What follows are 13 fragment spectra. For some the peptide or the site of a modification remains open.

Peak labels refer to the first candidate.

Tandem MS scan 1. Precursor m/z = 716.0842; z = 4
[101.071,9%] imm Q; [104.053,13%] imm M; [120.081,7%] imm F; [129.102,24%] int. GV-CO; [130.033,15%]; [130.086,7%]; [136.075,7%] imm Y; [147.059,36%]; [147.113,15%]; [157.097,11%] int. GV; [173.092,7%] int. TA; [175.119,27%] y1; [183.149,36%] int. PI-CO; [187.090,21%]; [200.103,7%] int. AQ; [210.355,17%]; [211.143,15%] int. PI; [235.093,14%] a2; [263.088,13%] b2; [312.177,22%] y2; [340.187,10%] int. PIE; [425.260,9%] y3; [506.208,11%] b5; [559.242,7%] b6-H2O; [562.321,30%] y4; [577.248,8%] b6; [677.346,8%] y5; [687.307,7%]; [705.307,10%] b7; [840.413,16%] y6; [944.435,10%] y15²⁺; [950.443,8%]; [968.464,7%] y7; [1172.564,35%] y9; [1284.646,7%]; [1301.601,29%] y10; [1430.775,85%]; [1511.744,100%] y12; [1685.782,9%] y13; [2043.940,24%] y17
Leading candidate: MMTAAAQIGVDSC[+71.0371]PIEGFQYDHIHR, probability 0.90

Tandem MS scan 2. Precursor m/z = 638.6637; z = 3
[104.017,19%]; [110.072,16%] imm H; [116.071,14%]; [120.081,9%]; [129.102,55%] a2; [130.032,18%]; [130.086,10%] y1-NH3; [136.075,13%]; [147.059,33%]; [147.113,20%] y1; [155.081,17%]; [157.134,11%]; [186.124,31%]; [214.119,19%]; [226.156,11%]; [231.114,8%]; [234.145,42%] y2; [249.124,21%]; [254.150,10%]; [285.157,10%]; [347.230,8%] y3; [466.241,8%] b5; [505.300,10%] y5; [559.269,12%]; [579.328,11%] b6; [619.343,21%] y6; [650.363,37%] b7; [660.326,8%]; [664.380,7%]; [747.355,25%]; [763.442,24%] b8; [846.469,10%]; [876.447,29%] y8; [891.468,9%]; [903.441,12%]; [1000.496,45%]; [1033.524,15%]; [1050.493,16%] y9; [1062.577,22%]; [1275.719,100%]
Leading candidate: VGAHTIALTC[+71.0371]NE[+14.0157]NSAISK, probability 0.40

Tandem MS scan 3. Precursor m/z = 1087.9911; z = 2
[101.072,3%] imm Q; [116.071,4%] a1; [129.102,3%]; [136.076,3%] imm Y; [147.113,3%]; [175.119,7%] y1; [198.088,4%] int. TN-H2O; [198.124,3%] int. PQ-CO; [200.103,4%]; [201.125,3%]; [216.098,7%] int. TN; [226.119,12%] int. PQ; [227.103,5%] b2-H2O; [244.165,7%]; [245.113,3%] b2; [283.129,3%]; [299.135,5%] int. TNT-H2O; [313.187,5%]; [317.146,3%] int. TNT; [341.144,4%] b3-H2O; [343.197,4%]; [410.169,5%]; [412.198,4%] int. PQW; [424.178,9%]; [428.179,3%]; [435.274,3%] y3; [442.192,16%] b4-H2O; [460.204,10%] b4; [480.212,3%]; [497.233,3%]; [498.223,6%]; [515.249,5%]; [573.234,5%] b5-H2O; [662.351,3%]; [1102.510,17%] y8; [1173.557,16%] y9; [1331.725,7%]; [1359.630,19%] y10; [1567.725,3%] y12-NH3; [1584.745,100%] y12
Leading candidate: E[+14.0157]TNTMPQWAGSC[+71.0371]WYFLR, probability 0.40

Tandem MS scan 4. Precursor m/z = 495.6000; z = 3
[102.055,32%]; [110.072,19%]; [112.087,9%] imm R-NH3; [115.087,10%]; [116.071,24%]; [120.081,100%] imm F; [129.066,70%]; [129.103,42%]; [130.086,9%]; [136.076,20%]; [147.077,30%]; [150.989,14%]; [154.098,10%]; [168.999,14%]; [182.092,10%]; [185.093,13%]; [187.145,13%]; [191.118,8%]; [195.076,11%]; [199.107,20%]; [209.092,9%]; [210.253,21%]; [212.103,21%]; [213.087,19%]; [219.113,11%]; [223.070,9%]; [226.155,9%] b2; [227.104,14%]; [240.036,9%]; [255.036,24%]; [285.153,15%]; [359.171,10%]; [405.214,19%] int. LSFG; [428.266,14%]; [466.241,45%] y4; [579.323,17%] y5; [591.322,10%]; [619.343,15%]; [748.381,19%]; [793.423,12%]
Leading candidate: KPKPDPN(+0.98)QLSFGR, probability 0.50; alternatively KPKPDPNQ(+0.98)LSFGR, probability 0.20
Too few site-determining ions to place the modification firmly.

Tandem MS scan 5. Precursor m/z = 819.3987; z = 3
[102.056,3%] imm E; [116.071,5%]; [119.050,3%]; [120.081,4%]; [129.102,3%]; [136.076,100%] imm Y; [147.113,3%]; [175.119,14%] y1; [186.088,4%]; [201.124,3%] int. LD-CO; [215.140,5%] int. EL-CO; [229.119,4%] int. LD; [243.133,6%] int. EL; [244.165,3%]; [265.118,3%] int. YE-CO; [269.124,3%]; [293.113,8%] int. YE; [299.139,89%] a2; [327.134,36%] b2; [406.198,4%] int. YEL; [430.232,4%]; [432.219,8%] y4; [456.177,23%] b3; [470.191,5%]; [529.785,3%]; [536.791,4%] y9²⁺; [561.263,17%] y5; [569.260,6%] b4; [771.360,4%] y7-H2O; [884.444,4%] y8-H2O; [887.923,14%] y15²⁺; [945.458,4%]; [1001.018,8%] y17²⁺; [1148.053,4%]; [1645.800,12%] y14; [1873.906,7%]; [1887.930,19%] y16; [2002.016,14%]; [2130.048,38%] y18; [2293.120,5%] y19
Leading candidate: YYELIESEELDR(+14.02)ILDEGAER, probability 0.25; alternatively YYELIESE(+14.02)ELDRILDEGAER, probability 0.25; alternatively YYELIESEE(+14.02)LDRILDEGAER, probability 0.25; alternatively YYELIESEELD(+14.02)RILDEGAER, probability 0.10
Too few site-determining ions to place the modification firmly.

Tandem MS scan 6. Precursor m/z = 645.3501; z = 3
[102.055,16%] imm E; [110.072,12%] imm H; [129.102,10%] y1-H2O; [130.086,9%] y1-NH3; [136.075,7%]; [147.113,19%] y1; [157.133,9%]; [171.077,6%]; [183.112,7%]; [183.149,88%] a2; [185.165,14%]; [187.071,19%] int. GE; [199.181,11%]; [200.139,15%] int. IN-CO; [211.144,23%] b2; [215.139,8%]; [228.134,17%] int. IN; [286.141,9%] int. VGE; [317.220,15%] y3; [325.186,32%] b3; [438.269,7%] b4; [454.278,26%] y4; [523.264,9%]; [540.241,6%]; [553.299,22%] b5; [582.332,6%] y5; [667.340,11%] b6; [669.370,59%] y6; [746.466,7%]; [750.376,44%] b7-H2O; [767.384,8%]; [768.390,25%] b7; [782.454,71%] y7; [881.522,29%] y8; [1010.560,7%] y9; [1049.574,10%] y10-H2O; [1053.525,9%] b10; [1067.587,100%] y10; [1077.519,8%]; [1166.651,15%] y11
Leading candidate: PINLDNTVGEVLSQHGLK, probability 0.99
Order taken from the database: P1-I2, G16-L17

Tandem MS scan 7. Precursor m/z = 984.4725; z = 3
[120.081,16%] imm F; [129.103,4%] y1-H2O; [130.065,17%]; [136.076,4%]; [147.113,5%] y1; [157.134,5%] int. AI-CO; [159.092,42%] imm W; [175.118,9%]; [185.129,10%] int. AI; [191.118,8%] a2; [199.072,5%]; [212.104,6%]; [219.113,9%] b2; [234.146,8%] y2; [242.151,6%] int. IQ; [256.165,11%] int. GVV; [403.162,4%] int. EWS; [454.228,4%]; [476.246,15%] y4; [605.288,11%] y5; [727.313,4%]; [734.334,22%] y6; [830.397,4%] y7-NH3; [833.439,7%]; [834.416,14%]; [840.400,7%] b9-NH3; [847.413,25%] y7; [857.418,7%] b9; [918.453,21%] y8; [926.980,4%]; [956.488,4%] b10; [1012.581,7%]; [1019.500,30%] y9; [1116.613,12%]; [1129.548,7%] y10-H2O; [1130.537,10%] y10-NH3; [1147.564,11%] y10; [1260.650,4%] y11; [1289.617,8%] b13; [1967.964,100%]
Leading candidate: AFIN(-17.03)GNTGVVFGEWSEIQTAIEENQSK, probability 0.35; alternatively AFINGN(-17.03)TGVVFGEWSEIQTAIEENQSK, probability 0.35
Too few site-determining ions to place the modification firmly.

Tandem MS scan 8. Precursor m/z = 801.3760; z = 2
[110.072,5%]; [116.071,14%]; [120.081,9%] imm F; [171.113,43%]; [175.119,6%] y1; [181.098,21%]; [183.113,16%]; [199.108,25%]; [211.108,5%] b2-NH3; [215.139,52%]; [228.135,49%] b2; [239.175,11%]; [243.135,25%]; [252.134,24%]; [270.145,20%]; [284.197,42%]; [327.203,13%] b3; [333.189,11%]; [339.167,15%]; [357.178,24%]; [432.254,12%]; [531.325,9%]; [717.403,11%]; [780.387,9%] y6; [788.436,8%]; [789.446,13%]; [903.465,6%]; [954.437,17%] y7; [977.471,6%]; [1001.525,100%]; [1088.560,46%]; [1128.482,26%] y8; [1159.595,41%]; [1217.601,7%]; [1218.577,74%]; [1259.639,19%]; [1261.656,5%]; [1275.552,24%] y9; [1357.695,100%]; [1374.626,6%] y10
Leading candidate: INVFC[+71.0371]C[+71.0371]TPTE[+14.0157]YR, probability 0.35

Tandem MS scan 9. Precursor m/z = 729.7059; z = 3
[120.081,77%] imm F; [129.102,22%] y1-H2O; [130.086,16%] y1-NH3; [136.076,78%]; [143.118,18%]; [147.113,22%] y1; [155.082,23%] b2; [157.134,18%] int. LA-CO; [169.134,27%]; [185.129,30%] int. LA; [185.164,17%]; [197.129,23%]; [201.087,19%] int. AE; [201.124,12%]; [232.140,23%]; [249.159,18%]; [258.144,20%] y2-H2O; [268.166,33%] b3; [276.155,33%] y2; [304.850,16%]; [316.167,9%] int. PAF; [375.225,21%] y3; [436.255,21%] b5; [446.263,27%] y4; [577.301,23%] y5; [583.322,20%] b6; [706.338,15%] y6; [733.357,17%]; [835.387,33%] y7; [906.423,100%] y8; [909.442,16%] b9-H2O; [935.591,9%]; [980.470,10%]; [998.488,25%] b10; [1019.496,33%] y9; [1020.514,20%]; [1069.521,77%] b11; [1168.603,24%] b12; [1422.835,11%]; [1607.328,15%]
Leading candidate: PGLPAFQDTAAVLAEEMAVEK, probability 0.99
Order taken from the database: P1-G2, P4-A5, Q7-A10

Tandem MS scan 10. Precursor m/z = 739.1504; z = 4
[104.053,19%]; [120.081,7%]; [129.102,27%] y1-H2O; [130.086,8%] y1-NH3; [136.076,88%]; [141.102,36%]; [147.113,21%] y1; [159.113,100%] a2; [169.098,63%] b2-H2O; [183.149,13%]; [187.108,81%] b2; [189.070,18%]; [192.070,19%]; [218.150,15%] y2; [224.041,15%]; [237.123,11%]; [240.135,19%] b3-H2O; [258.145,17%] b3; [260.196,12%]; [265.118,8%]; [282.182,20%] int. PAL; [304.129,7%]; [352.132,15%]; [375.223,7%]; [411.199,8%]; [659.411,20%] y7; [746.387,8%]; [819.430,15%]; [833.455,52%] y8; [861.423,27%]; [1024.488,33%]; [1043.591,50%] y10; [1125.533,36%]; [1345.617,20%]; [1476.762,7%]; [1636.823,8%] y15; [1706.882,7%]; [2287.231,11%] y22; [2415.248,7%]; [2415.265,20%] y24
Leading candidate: SVAPALGAGN[-17.0265]GVVLKPHEETPIC[+71.0371]GGTLIAK, probability 0.35

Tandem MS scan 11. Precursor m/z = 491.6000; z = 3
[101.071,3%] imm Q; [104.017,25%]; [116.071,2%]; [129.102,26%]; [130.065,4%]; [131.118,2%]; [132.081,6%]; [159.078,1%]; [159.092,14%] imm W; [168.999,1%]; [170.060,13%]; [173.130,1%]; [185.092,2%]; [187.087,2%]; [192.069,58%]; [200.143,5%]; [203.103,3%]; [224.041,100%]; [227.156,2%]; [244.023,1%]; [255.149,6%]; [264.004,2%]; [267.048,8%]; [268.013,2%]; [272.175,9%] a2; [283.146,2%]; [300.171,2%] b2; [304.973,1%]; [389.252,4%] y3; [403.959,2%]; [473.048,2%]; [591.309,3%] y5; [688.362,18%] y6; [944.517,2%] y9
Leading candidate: WLQTGAKPSDTVR(+14.02), probability 0.25; alternatively WLQTGAKPSD(+14.02)TVR, probability 0.10
Too few site-determining ions to place the modification firmly.

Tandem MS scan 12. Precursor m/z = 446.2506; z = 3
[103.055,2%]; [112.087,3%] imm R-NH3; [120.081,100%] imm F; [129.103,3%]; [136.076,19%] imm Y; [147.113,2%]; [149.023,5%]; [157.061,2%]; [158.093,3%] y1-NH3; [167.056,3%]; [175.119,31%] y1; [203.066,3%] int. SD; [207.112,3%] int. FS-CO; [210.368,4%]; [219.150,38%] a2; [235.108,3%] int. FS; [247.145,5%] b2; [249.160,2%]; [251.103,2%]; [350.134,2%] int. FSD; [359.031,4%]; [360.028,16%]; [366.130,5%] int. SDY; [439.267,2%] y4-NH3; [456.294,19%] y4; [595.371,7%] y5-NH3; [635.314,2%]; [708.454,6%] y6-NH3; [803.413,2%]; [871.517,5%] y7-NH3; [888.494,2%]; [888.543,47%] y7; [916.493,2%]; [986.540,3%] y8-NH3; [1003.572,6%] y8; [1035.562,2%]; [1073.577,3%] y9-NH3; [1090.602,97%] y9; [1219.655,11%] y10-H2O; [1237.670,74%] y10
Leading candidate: VFSDYLRPAIR, probability 0.99
Peptide ends: one end was not made by the enzyme
Order taken from the database: Y5-R7, P8-I10

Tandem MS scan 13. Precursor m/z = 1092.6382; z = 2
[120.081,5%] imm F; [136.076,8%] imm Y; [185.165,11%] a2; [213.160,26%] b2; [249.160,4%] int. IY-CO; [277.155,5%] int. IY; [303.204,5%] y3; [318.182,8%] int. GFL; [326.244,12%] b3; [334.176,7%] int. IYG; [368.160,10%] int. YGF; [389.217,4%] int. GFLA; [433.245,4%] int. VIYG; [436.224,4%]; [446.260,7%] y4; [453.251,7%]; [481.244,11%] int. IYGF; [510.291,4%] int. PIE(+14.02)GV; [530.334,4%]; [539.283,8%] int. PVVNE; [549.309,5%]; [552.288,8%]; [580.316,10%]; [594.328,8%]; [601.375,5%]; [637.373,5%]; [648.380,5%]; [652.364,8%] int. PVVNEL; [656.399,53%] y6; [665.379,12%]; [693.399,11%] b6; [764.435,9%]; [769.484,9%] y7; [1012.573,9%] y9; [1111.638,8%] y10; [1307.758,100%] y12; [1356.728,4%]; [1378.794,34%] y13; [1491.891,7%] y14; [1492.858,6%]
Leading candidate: LVIYGFLAPVVNELPIE(+14.02)GVK, probability 0.90
Order taken from the database: L1-V2, Y4-F6, P9-V10, N12-E13, P15-I16, G18-K20

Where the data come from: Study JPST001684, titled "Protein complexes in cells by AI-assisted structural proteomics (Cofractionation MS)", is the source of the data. The biological material was derived from Bacillus subtilis subsp. subtilis str. 168. Proteins were subjected to digestion with trypsin. Measured on Q Exactive.